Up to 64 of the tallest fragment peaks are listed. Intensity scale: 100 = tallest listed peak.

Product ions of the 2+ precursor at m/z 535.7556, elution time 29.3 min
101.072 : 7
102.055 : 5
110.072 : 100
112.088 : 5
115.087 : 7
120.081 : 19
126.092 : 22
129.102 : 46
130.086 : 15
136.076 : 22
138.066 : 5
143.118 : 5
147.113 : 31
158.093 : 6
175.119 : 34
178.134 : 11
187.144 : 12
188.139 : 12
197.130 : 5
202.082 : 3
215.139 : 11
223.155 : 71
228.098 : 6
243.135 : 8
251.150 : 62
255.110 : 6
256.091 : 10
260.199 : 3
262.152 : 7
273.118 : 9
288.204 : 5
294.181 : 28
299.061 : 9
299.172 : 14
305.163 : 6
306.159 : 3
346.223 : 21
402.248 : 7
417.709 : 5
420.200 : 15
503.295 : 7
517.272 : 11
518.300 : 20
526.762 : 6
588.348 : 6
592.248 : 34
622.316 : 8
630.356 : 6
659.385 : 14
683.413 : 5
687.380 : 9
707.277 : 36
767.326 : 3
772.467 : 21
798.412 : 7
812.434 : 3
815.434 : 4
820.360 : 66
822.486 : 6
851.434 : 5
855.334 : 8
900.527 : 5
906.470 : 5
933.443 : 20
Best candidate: HLLN(deam)GDNMR
Probability correct: 0.99
Modifications: deamidation on N4
Precursor mass error: -0.8 ppm
Share of listed intensity explained: 48%
Bond coverage: 7 of 8
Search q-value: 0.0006
From protein: Presequence protease, mitochondrial (PITRM1, Q5JRX3)
Residues: 771-779
Taxon: Homo sapiens
Neutral mass: 1069.497 Da
Fragment assignments: 110.072 immonium H; 223.155 a2; 820.360 y7; 251.150 b2; 707.277 y6; 175.119 y1; 592.248 y5; 346.223 b3-H2O; 933.443 y8; 420.200 y3; 158.093 y1-NH3; 112.088 immonium R-NH3; 306.159 y2

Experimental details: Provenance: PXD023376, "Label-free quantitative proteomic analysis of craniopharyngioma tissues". Source organism: Homo sapiens. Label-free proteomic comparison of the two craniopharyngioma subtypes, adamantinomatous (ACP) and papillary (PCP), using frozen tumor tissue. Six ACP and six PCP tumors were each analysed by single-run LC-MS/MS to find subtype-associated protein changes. Sample details: material: tumor tissue; clinical group: adamantinomatous craniopharyngioma. Proteolysis: trypsin. For these measurements the instrument was Q Exactive Plus and fragmentation was done by HCD.